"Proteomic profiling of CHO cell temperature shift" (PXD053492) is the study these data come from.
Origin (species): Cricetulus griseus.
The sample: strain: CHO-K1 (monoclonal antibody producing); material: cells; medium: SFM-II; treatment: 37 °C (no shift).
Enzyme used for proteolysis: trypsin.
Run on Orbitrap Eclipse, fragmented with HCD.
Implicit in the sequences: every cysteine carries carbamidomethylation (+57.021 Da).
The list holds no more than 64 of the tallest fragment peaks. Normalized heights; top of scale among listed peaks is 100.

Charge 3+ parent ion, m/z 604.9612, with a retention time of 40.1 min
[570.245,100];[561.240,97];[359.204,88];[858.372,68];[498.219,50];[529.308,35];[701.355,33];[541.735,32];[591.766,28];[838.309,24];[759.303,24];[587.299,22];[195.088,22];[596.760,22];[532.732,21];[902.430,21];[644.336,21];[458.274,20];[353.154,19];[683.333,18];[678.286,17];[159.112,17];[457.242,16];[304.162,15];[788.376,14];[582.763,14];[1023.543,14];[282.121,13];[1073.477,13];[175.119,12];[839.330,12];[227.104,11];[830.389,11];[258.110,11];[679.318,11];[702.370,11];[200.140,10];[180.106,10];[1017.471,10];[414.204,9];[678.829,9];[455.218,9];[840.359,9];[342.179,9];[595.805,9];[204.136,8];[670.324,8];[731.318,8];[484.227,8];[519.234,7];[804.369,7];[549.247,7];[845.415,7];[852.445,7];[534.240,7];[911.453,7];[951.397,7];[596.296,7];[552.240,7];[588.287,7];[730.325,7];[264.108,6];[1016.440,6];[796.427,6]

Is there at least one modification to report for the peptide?
Yes. The peptide carries the following: deamidation on N8.

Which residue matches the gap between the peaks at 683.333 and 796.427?
The match is leucine or isoleucine (L/I): gap 113.094, residue mass 113.084.

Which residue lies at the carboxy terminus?
Arginine [R].

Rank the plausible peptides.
{"AKQEPELN[Deamidated]GGSGDAVPSR": "very strong, 99%"}

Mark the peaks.
* 175.119 = y1
* 180.106 = y3(2+)
* 200.140 = b2
* 342.179 = y3-NH3
* 359.204 = y3
* 414.204 = y9-H2O(2+)
* 455.218 = internal PELN[Deamidated]
* 457.242 = b4
* 458.274 = y4
* 529.308 = y5
* 644.336 = y6
* 678.829 = y14(2+)
* 683.333 = b6
* 701.355 = y7
* 788.376 = y8
* 796.427 = b7
* 845.415 = y9
* 902.430 = y10
* 911.453 = b8
* 1017.471 = y11